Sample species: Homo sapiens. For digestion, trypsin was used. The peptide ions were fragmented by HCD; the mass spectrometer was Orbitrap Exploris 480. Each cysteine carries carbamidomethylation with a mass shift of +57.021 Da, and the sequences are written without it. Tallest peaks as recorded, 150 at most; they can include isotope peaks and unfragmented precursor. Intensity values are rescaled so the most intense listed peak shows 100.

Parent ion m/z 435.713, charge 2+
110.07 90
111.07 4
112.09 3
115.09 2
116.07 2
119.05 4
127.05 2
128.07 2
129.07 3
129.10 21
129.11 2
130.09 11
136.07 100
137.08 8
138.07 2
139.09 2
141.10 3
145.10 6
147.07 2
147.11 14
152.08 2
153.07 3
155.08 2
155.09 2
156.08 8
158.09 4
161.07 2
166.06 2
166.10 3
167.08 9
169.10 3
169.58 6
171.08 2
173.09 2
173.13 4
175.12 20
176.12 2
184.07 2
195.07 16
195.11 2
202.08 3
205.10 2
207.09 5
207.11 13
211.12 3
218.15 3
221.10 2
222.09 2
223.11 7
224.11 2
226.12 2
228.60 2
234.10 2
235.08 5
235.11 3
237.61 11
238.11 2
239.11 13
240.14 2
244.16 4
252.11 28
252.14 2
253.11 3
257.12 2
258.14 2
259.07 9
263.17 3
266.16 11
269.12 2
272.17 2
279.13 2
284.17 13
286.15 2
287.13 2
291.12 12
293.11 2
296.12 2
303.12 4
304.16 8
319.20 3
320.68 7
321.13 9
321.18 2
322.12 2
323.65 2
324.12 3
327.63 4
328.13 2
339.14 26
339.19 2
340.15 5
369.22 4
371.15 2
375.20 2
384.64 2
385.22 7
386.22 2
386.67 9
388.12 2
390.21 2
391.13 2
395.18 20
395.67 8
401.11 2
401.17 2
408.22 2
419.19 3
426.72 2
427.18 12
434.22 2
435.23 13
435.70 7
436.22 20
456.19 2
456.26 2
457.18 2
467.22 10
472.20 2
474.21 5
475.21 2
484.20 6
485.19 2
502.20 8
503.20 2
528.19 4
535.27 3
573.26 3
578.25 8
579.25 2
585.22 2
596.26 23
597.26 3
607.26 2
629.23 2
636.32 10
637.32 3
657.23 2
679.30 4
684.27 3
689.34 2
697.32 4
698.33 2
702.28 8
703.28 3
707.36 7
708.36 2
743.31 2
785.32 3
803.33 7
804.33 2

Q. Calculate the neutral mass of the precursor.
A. Evaluating 2 × (m/z − 1.00728) gives 869.411 Da.

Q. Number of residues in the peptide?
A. Number of residues: 8.

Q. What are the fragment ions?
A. 147.11 [y1 +K] | 218.15 [y2 +A] | 319.20 [y3 +T] | 535.27 [y5 +TD] | 636.32 [y6 +T] | 707.36 [y7 +A] | 235.11 [b2 +YA] | 129.10 [y1-H2O] | 130.09 [y1-NH3] | 689.34 [y7-H2O] | 419.19 [b4-H2O] | 207.11 [a2] | 136.07 [imm. Y] | 137.08 [imm. Y isotope] | 637.32 [y6 isotope] | 708.36 [y7 isotope]

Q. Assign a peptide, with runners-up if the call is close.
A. YATTDTAK (firm)

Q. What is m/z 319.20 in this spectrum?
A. m/z 319.20 is y3: the last 3 residues (TAK), charge 1+.

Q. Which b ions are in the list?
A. b2.

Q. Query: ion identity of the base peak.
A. That peak, m/z 136.07, is imm. Y: the immonium ion of tyrosine.